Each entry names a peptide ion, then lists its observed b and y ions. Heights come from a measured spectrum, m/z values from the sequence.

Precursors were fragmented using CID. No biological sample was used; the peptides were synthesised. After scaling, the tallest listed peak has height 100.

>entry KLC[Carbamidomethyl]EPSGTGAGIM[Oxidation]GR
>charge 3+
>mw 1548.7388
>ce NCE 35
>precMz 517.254
mass|Rel. Int.|Annotation
175.119|2|y1
232.140|12|y2
242.186|1|b2
246.634|6|y4²⁺
275.144|15|y5²⁺
310.663|11|y6²⁺
339.174|18|y7²⁺
358.176|2|b6²⁺
379.176|38|y3
386.687|2|b7²⁺
389.697|7|y8²⁺
402.217|6|b3
418.208|6|y9²⁺
437.210|24|b8²⁺
465.721|21|b9²⁺
492.260|98|y4
501.240|88|b10²⁺
510.251|10|y11²⁺
529.750|39|b11²⁺
531.260|16|b4
549.281|100|y5
574.772|2|y12²⁺
586.292|47|b12²⁺
620.318|17|y6
654.787|1|y13²⁺
659.810|17|b13²⁺
677.340|16|y7
688.321|4|b14²⁺
715.344|7|b6
772.366|4|b7
873.413|11|b8
930.435|6|b9
1001.472|6|b10
1058.494|3|b11

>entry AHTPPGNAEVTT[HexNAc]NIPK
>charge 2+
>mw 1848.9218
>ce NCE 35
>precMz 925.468
mass|Rel. Int.|Annotation
310.151|19|b3
673.844|2|y11²⁺
675.321|2|b7
722.370|3|y12²⁺
746.358|2|b8
770.896|100|y13²⁺
821.420|18|y14²⁺
875.401|2|b9
876.467|4|y6
889.950|2|y15²⁺
974.469|3|b10
975.536|4|y7
1104.578|2|y8
1175.615|4|y9
1289.658|1|y10
1346.680|2|y11
1443.733|6|y12
1540.785|52|y13
1606.771|8|b14
1641.833|8|y14

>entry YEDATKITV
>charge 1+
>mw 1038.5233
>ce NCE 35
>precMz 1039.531
mass|Rel. Int.|Annotation
408.140|2|b3
460.313|4|y4
479.177|2|b4
561.361|3|y5
580.225|12|b5
632.398|4|y6
708.320|17|b6
747.425|5|y7
821.404|100|b7
922.452|31|b8

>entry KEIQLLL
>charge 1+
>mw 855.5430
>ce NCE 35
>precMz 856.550
mass|Rel. Int.|Annotation
258.145|2|b2
371.229|15|b3
486.329|3|y4
499.287|6|b4
599.413|3|y5
612.372|30|b5
725.456|100|b6

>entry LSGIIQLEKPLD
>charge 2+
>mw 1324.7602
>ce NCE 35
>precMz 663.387
mass|Rel. Int.|Annotation
201.123|2|b2
247.129|3|y2
258.145|8|b3
344.182|68|y3
371.229|27|b4
472.277|64|y4
478.277|3|y8²⁺
484.313|28|b5
540.327|9|b10²⁺
563.329|3|y10²⁺
596.869|15|b11²⁺
601.319|50|y5
606.845|7|y11²⁺
612.372|32|b6
714.403|48|y6
725.456|32|b7
842.462|55|y7
854.498|67|b8
955.546|86|y8
982.593|100|b9
1068.630|2|y9
1079.646|3|b10
1125.651|12|y10
1192.730|1|b11
1212.683|2|y11

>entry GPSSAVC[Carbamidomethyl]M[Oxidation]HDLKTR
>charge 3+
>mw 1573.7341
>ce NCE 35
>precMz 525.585
mass|Rel. Int.|Annotation
155.081|1|b2
175.119|2|y1
242.114|4|b3
259.176|5|y4²⁺
276.167|2|y2
329.146|1|b4
385.219|2|y6²⁺
400.183|4|b5
404.262|3|y3
458.737|5|y7²⁺
472.192|1|b9²⁺
499.251|3|b6
517.346|7|y4
529.705|3|b10²⁺
538.752|13|y8²⁺
588.287|34|y9²⁺
623.805|38|y10²⁺
632.373|3|y5
650.295|2|b12²⁺
659.282|2|b7
667.321|90|y11²⁺
710.837|100|y12²⁺
769.432|1|y6
1058.403|1|b10

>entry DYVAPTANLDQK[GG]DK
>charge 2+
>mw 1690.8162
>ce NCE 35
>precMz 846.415
mass|Rel. Int.|Annotation
262.140|1|y2
279.098|15|b2
378.166|22|b3
449.203|16|b4
504.278|5|y3
573.791|1|y9²⁺
622.318|86|y10²⁺
632.336|10|y4
657.836|82|y11²⁺
707.370|13|y12²⁺
718.341|4|b7
747.363|12|y5
773.363|2|b13²⁺
788.902|20|y13²⁺
832.384|1|b8
860.447|5|y6
945.468|5|b9
974.490|16|y7
1045.527|10|y8
1060.495|3|b10
1146.575|5|y9
1188.553|1|b11
1243.628|100|y10
1314.665|20|y11
1430.691|2|b12
1545.718|2|b13

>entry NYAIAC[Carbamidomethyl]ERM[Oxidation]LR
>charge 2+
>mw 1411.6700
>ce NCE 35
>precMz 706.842
mass|Rel. Int.|Annotation
278.114|53|b2
288.203|11|y2
349.151|100|b3
360.695|4|y5²⁺
435.238|18|y3
440.710|4|y6²⁺
462.235|19|b4
476.229|5|y7²⁺
489.727|3|b8²⁺
532.771|2|y8²⁺
533.272|13|b5
563.244|5|b9²⁺
568.289|11|y9²⁺
591.340|68|y4
649.821|14|y10²⁺
693.302|5|b6
720.382|3|y5
822.345|27|b7
880.413|4|y6
951.450|10|y7
978.446|23|b8
1064.534|2|y8
1125.482|7|b9
1135.571|2|y9
1238.566|31|b10

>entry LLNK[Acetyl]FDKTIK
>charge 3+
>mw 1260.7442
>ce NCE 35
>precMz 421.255
mass|Rel. Int.|Annotation
227.175|6|b2
260.197|1|y2
361.245|2|y3
461.274|2|y7²⁺
489.340|2|y4
501.785|2|b8²⁺
518.295|100|y8²⁺
558.327|1|b9²⁺
574.837|39|y9²⁺

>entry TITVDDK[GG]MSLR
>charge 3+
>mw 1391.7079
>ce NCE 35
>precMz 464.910
mass|Rel. Int.|Annotation
175.119|1|y1
188.121|1|y3²⁺
215.139|8|b2
316.187|1|b3
375.235|8|y3
432.224|3|y6²⁺
444.227|1|b7²⁺
489.737|2|y7²⁺
506.276|3|y4
539.271|4|y8²⁺
589.795|100|y9²⁺
978.467|1|y7

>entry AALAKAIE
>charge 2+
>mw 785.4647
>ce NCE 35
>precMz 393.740
mass|Rel. Int.|Annotation
143.081|23|b2
148.060|17|y1
256.166|17|b3
261.145|3|y2
320.213|2|b7²⁺
322.703|60|y6²⁺
327.203|12|b4
332.182|2|y3
358.221|3|y7²⁺
455.298|2|b5
460.277|15|y4
526.335|5|b6
531.314|47|y5
639.419|44|b7
644.398|100|y6
715.435|3|y7

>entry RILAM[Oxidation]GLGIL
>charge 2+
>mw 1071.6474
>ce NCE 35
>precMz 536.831
mass|Rel. Int.|Annotation
245.186|6|y2
302.207|8|y3
383.277|4|b3
386.231|2|b7²⁺
415.292|17|y4
454.314|4|b4
471.284|100|b9²⁺
472.313|4|y5
601.349|6|b5
619.348|3|y6
658.370|2|b6
690.385|3|y7
771.455|21|b7
803.470|2|y8
828.476|39|b8
941.560|13|b9

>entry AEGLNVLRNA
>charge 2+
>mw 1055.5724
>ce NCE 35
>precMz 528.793
mass|Rel. Int.|Annotation
201.087|24|b2
204.098|13|y2
258.108|21|b3
286.679|4|y5²⁺
343.701|32|y6²⁺
360.199|50|y3
371.193|22|b4
400.243|9|y7²⁺
427.248|25|b8²⁺
428.754|16|y8²⁺
473.283|100|y4
484.270|38|b9²⁺
485.235|71|b5
493.275|32|y9²⁺
572.352|32|y5
584.304|39|b6
686.394|98|y6
697.388|24|b7
799.478|10|y7
853.489|48|b8
856.500|48|y8

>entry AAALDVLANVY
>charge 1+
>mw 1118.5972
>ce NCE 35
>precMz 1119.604
mass|Rel. Int.|Annotation
541.298|3|b6
579.314|1|y5
654.382|6|b7
725.419|9|b8
839.462|13|b9
938.531|100|b10